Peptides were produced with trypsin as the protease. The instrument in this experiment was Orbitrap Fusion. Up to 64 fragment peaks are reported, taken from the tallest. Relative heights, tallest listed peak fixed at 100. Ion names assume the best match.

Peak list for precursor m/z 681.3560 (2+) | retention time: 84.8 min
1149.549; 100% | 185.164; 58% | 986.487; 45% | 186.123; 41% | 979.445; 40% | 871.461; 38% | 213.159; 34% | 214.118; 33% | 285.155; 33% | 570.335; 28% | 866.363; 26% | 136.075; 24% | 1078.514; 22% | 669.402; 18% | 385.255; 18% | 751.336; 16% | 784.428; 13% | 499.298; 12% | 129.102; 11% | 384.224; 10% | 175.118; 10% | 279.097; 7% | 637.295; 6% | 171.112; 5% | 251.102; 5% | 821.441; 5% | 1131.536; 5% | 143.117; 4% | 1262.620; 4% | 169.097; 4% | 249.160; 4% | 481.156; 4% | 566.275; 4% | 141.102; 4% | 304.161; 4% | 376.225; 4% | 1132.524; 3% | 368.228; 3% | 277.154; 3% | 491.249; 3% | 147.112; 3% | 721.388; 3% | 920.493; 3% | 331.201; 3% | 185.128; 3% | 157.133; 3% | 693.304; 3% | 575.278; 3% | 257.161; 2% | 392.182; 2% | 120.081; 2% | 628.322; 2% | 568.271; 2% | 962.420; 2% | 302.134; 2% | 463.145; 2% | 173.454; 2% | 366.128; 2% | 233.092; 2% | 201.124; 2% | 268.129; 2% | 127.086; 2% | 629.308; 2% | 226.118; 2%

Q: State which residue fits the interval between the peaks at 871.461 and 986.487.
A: That is a gap of 115.026, so it matches aspartate (D) (residue mass 115.027).

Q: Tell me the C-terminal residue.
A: It is arginine (R).

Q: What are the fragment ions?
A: 1149.549 y10; 185.164 a2; 986.487 y9; 871.461 y8; 213.159 b2; 285.155 int. VAN; 570.335 y5; 136.075 immonium Y; 669.402 y6; 385.255 y3; 784.428 y7; 499.298 y4; 175.118 y1; 279.097 int. YD; 171.112 int. VA; 251.102 int. YD-CO; 1131.536 y10-H2O; 143.117 int. VA-CO; 249.160 int. LY-CO; 481.156 int. YDSD; 566.275 y10-H2O^2+; 376.225 b3; 1132.524 y10-NH3; 368.228 y3-NH3; 277.154 int. LY; 491.249 b4; 693.304 b6; 575.278 y10^2+; 392.182 int. LYD; 302.134 int. SDV; 366.128 int. YDS

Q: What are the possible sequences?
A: VLYDSDVANPIR (almost certain, 99%)

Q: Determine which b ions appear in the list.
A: b2, b3, b4 and b6.